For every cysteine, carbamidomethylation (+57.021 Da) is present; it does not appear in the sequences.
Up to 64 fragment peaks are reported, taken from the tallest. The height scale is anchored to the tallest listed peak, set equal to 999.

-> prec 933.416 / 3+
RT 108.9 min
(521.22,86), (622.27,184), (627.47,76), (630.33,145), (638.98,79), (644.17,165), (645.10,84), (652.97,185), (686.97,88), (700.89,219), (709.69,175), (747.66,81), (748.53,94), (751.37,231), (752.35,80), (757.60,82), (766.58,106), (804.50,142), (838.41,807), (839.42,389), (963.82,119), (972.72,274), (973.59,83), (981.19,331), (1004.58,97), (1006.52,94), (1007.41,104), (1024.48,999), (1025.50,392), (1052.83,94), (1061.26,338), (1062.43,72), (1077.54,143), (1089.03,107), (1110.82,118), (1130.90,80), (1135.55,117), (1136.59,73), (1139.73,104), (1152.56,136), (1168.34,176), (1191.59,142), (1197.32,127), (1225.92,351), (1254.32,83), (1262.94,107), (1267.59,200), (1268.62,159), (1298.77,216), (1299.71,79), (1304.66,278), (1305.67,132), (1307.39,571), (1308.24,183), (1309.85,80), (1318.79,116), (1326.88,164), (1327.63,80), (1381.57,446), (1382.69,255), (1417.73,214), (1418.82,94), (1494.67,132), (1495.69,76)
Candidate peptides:
  GQYDDVNRENLLNDQWSETDMQK	99%
Calculated mass: 2797.2250 Da | Explained intensity: 76% | Cleavages seen: 18 of 22 | Source protein: Penicillin-binding protein activator LpoB (B9G79_17215, A0A1Z3NCI4) | Protein positions: 28-50
Fragment ions: y4 521.22, y5 622.27, y6 751.37, y7 838.41, y8 1024.48, y9 1152.56, y10 1267.59, y11 1381.57, y12 1494.67, y13^2+ 804.50, y17^2+ 1061.26, y18^2+ 1110.82, y19^2+ 1168.34, y20^2+ 1225.92, y21^2+ 1307.39, b9 1077.54, b10 1191.59, b11 1304.66, b11^2+ 652.97, b12 1417.73, b12^2+ 709.69, b13^2+ 766.58, b16^2+ 981.19, b18^2+ 1089.03, b19^2+ 1139.73, b20^2+ 1197.32, b22^2+ 1326.88, y8-17 1007.41, y9-17 1135.55, b13-18^2+ 757.60, y6 isotope 752.35, y7 isotope 839.42, y8 isotope 1025.50, y9-17 isotope 1136.59, y10 isotope 1268.62, b11 isotope 1305.67, y11 isotope 1382.69, b12 isotope 1418.82, y12 isotope 1495.69

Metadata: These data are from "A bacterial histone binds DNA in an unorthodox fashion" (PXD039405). Experimental condition: organism: Bdellovibrio bacteriovorus; material: cells; extract: sucrose gradient top fraction (soluble cytosolic proteins); method: LTQ Orbitrap Velos, CID, 120 min stepped gradient. Protein digestion was performed with trypsin. Fragmentation | CID. Fragment masses are of low resolution, good to about 0.5 m/z.